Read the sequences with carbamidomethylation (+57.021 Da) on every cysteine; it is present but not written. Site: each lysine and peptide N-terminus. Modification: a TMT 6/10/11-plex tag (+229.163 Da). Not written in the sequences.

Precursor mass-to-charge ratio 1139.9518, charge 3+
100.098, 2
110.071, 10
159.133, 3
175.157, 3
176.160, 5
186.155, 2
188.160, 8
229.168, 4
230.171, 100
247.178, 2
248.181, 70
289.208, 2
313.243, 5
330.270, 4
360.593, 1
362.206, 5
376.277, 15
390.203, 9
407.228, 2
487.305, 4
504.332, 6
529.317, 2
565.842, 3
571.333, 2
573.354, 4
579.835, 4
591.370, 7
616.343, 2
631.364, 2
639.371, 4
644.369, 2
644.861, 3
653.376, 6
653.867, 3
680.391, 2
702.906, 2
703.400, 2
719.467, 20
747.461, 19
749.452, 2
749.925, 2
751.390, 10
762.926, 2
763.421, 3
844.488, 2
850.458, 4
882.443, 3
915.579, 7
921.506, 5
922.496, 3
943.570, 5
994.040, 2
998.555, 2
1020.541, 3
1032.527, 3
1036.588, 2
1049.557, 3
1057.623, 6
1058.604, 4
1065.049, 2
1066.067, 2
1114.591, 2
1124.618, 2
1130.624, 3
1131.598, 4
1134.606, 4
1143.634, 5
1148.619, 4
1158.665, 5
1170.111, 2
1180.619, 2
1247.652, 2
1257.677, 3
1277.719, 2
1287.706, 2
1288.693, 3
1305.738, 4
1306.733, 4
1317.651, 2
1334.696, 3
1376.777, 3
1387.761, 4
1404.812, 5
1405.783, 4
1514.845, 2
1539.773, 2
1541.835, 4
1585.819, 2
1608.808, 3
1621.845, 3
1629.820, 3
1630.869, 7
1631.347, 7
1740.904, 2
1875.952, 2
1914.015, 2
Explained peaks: 110.071 -> imm(H), 230.171 -> tag ion, 362.206 -> a1, 390.203 -> b1, 529.317 -> b5++, 571.333 -> b6-NH3++, 573.354 -> int SQK, 579.835 -> b6++, 644.369 -> b7-H2O++, 644.861 -> b7-NH3++, 653.376 -> b7++, 702.906 -> b8++, 719.467 -> a2, 747.461 -> b2, 762.926 -> b9-NH3++, 943.570 -> b4, 1020.541 -> b14-NH3++, 1057.623 -> b5, 1134.606 -> y8, 1158.665 -> b6, 1287.706 -> b7-H2O, 1288.693 -> b7-NH3, 1305.738 -> b7, 1306.733 -> b7 isotope, 1387.761 -> b8-NH3, 1404.812 -> b8, 1514.845 -> y23++, 1740.904 -> b11-NH3
Putative peptide: CKPVNTFVHESLADVQAVCSQKNV, probability 75%
Precursor neutral mass: 3416.834 Da

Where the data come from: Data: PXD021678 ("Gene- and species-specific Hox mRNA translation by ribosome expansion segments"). Taxon: Mus musculus. The study asks how a stem-loop in the 5' UTR of mouse Hoxa9 mRNA recruits ribosomes through rRNA expansion segment ES9S. RNA-protein complexes were pulled down with 4xS1m-aptamer fusion RNAs (Hoxa9 elements P3 and P4 in C3H/10T1/2 cell lysate; Hoxa9 IRES180 and an unrelated viral IRES in E11.5 embryo lysate) against an aptamer-only control, and quantified by TMT 6plex. The sample: strain: C3H/10T1/2; material: cell lysate; extract: 4xS1m aptamer RNA pulldown, RNase A eluate. The peptides result from digestion with trypsin. The mass spectrometer used was LTQ Orbitrap Elite, with HCD as the fragmentation method.